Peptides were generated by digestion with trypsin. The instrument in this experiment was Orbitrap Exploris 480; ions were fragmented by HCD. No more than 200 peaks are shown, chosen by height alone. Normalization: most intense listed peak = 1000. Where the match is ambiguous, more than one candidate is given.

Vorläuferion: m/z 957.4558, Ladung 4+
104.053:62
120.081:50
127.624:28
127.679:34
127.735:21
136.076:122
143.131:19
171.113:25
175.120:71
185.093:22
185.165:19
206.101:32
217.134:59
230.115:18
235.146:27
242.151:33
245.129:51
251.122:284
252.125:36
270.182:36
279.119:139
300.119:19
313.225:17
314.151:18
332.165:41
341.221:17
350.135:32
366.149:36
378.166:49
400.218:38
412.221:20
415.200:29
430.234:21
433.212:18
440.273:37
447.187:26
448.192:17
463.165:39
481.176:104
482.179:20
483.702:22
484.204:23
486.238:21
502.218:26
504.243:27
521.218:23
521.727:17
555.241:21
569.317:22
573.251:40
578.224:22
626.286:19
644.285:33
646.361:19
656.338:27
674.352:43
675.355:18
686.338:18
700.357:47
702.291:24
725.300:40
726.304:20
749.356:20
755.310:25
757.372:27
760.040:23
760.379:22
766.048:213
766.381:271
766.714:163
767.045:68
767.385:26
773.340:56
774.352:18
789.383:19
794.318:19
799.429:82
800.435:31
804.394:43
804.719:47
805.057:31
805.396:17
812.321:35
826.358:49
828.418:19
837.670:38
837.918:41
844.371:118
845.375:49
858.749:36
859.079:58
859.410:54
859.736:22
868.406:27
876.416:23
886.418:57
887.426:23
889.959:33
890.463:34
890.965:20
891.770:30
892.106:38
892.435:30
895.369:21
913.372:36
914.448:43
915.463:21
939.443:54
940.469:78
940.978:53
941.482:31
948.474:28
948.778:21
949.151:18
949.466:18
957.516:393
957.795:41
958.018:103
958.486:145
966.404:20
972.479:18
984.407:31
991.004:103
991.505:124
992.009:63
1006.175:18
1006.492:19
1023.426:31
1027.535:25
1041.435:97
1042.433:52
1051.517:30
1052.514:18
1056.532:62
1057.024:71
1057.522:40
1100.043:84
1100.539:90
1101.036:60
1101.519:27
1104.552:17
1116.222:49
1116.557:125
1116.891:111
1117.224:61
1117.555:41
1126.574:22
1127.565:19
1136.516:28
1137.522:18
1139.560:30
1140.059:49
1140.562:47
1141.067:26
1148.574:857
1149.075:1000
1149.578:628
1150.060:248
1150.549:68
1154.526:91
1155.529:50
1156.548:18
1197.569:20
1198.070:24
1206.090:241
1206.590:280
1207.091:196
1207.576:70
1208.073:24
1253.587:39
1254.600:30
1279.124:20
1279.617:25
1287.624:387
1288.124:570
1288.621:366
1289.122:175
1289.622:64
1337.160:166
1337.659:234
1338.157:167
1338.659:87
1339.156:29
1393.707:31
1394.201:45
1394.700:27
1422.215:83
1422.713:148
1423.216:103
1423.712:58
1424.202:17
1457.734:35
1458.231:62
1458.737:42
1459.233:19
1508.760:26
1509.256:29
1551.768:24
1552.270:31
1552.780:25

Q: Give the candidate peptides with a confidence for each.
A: MFSDPFSTAGLVYDPSMTTGFRYEVLDVMEHKR
Confidence in the match: almost certain

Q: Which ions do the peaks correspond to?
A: 175.120 y1, 440.273 y3, 569.317 y4, 700.357 y5, 799.429 y6, 400.218 y6 2+, 914.448 y7, 1027.535 y8, 889.959 y14 2+, 940.469 y15 2+, 991.004 y16 2+, 1056.532 y17 2+, 1100.043 y18 2+, 1148.574 y19 2+, 766.048 y19 3+, 1206.090 y20 2+, 804.394 y20 3+, 1287.624 y21 2+, 858.749 y21 3+, 1337.160 y22 2+, 891.770 y22 3+, 1393.707 y23 2+, 1422.215 y24 2+, 948.474 y24 3+, 1457.734 y25 2+, 1551.768 y27 2+, 1116.222 y29 3+, 279.119 b2, 366.149 b3, 481.176 b4, 578.224 b5, 725.300 b6, 812.321 b7, 913.372 b8, 984.407 b9, 1041.435 b10, 1154.526 b11, 1253.587 b12, 1139.560 y19-H2O 2+, 1140.059 y19-NH3 2+, 1197.569 y20-NH3 2+, 1279.124 y21-NH3 2+, 463.165 b4-H2O, 794.318 b7-H2O, 895.369 b8-H2O, 966.404 b9-H2O, 1023.426 b10-H2O, 1136.516 b11-H2O, 251.122 a2, 171.113 internal GL, 185.093 internal PS, 217.134 internal PF-CO, 230.115 internal TAG, 242.151 internal AGL, 245.129 internal PF, 270.182 internal GLV, 300.119 internal SDP, 341.221 internal AGLV, 350.135 internal FSD, 378.166 internal VYD, 433.212 internal PFST, 447.187 internal FSDP, 104.053 immonium M, 120.081 immonium F, 136.076 immonium Y, 252.125 a2 M+1, 482.179 b4 M+1, 726.304 b6 M+1, 766.381 y19 3+ M+1, 766.714 y19 3+ M+2, 767.045 y19 3+ M+3, 800.435 y6 M+1, 859.079 y21 3+ M+1, 859.410 y21 3+ M+2, 890.463 y14 2+ M+1, 890.965 y14 2+ M+2, 892.106 y22 3+ M+1, 892.435 y22 3+ M+2, 940.978 y15 2+ M+1, 941.482 y15 2+ M+2, 991.505 y16 2+ M+1, 992.009 y16 2+ M+2, 1042.433 b10 M+1, 1100.539 y18 2+ M+1, 1101.036 y18 2+ M+2, 1116.557 y29 3+ M+1, 1116.891 y29 3+ M+2, 1117.224 y29 3+ M+3, 1137.522 b11-H2O M+1, 1140.562 y19-NH3 2+ M+1, 1141.067 y19-NH3 2+ M+2, 1149.075 y19 2+ M+1, 1149.578 y19 2+ M+2, 1155.529 b11 M+1, 1198.070 y20-NH3 2+ M+1, 1206.590 y20 2+ M+1, 1207.091 y20 2+ M+2, 1254.600 b12 M+1, 1279.617 y21-NH3 2+ M+1, 1288.124 y21 2+ M+1, 1288.621 y21 2+ M+2, 1289.122 y21 2+ M+3, 1337.659 y22 2+ M+1, 1338.157 y22 2+ M+2, 1338.659 y22 2+ M+3, 1394.201 y23 2+ M+1, 1394.700 y23 2+ M+2, 1422.713 y24 2+ M+1, 1423.216 y24 2+ M+2, 1423.712 y24 2+ M+3, 1458.231 y25 2+ M+1, 1458.737 y25 2+ M+2, 1459.233 y25 2+ M+3, 1552.270 y27 2+ M+1, 1552.780 y27 2+ M+2

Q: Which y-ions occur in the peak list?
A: y1, y3, y4, y5, y6, y7, y8, y14, y15, y16, y17, y18, y19, y20, y21, y22, y23, y24, y25, y27 and y29.